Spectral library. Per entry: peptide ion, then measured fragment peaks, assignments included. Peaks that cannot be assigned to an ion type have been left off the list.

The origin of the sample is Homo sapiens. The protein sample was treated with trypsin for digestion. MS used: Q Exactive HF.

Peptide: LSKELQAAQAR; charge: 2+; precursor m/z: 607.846
158.0928 244 y1-NH3
175.1189 810 y1
246.1588 70 y2
440.2504 84 b4-H2O
445.2526 102 y4
458.2606 369 b4
507.7895 492 y9²⁺
516.2870 532 y5
551.3046 243 y10²⁺
644.3456 644 y6
757.4288 802 y7
886.4713 999 y8
1014.5749 78 y9
Posterior probability: 99%

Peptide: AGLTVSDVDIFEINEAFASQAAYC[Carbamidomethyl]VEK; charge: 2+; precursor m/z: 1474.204
129.1027 192 y1-H2O
201.1240 173 int(TV)
242.1504 137 b3
258.1438 162 y2-H2O
276.1562 200 y2
325.1866 999 b4-H2O
343.1969 247 b4
357.1752 120 int(EIN)
424.2555 674 b5-H2O
535.2523 861 y4
698.3161 288 y5
725.3812 271 b8-H2O
769.3503 493 y6
840.3967 651 y7
858.4175 230 b9
1055.4681 479 y9
1126.5201 259 y10
1273.5883 239 y11
1344.6112 208 y12
1345.6067 254 y12 iso1
1587.6813 176 y14
Posterior probability: 99%